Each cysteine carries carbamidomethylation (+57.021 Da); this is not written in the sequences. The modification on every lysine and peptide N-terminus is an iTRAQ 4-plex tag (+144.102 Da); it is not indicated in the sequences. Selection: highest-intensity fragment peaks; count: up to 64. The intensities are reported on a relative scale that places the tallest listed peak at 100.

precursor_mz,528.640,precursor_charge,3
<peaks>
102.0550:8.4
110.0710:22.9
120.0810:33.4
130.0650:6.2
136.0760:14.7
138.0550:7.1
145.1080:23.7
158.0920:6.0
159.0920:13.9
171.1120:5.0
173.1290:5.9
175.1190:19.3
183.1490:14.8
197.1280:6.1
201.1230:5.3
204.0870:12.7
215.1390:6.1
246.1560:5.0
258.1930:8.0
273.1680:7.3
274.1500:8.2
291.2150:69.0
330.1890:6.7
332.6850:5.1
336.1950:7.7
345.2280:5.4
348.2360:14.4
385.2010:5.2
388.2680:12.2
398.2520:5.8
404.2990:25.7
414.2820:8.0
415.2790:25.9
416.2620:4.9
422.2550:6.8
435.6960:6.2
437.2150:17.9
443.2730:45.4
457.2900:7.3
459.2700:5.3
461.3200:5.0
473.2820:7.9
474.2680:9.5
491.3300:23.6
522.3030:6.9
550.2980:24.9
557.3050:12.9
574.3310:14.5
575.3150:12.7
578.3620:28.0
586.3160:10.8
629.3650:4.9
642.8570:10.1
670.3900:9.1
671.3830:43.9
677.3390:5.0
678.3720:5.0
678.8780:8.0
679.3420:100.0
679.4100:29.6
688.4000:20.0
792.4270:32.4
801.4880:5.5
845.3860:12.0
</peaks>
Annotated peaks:
| m/z | ion |
|---|---|
| 679.3420 | b4 |
| 291.2150 | y1 |
| 792.4270 | b5 |
| 679.4100 | y5 |
| 578.3620 | y4 |
| 404.2990 | y2 |
| 550.2980 | b3 |
| 145.1080 | intact tag |
| 491.3300 | y3 |
| 437.2150 | b2 |
| 136.0760 | imm(Y) |
| 102.0550 | imm(E) |
| 274.1500 | b1 |
| 522.3030 | a3 |
| 246.1560 | a1 |
Best hit: EYIEIITSSIK (firm, 99%)
Mods: only the fixed ones
Calculated monoisotopic mass: 1582.9062 Da
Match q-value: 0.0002
Protein: Protein BRICK1 (Brk1, Q91VR8)
Residues: 20-30
Taxon: Mus musculus
Neutral mass: 1582.898 Da
Residues the ladder does not order: none

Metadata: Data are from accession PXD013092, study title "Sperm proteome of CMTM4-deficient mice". The sample was sourced from Mus musculus. Sample details: material: sperm; itraq mix: Cmtm4 knockout and wild type. Protease used: trypsin. Which instrument? Q Exactive.